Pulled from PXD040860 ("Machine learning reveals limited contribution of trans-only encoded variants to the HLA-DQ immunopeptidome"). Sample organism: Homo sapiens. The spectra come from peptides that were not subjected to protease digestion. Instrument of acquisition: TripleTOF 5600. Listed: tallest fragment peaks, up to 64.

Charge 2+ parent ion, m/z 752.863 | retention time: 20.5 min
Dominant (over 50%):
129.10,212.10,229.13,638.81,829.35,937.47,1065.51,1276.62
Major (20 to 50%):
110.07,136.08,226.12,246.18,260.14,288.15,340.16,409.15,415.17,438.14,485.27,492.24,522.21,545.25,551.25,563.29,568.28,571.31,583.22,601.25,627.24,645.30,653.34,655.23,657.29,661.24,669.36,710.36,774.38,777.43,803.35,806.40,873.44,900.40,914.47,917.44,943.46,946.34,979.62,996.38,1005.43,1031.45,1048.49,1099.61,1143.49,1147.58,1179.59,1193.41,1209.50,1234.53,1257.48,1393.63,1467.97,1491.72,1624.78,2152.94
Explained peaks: y2 +KV at 246.18; y5 +DAM at 563.29; y7 +TL at 777.43; y9 +GC at 937.47; y10 +Q at 1065.51; y11 +N at 1179.59; y12 +P at 1276.62; y12 2+ at 638.81; b5 at 568.28; b8 +GCT at 829.35; y10-NH3 at 1048.49; b5-NH3 at 551.25; internal PNQ at 340.16; internal PNQGCT at 601.25
Assignment: IDPNQGCTLDAMKV
Probability correct: 0.99
Mods: none | Elemental formula: C62H105N17O22S2 | Calculated monoisotopic mass: 1503.7062 Da | Intensity explained: 32% | Taxon: Homo sapiens | Observed mass: 1503.711 Da